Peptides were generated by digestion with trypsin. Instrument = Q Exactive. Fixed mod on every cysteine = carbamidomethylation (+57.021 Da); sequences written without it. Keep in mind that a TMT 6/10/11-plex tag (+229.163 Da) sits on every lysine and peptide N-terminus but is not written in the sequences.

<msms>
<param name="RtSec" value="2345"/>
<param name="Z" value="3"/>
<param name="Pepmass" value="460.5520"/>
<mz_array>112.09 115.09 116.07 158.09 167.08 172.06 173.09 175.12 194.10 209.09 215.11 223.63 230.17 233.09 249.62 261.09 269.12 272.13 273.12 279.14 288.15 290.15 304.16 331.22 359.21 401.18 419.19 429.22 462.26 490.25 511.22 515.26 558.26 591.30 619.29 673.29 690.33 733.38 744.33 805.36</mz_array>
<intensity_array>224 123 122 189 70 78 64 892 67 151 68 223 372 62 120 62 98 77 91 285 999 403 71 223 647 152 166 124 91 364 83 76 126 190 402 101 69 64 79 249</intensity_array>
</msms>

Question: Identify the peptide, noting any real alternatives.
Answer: EMEADERDR, 0.99

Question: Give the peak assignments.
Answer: 112.09: R-17 immonium; 158.09: y1-17; 175.12: y1; 215.11: y3-17(2+); 223.63: y3(2+); 230.17: tag ion; 233.09: int ME-28; 261.09: int ME; 272.13: y2-18; 273.12: y2-17; 279.14: y4-18(2+); 288.15: y4(2+); 290.15: y2; 331.22: a1; 359.21: b1; 401.18: int DER; 429.22: y3-17; 462.26: a2; 490.25: b2; 511.22: y8(2+); 558.26: y4-17; 591.30: a3; 619.29: b3; 673.29: y5-17; 690.33: b4; 744.33: y6-17; 805.36: b5

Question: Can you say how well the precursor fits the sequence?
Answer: Error in ppm: -0.6 (calculated m/z 460.5523).

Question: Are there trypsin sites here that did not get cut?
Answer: The peptide has 1, after R7.

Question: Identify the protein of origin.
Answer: RNA-binding protein 25 (RBM25, P49756), residues 528 to 536.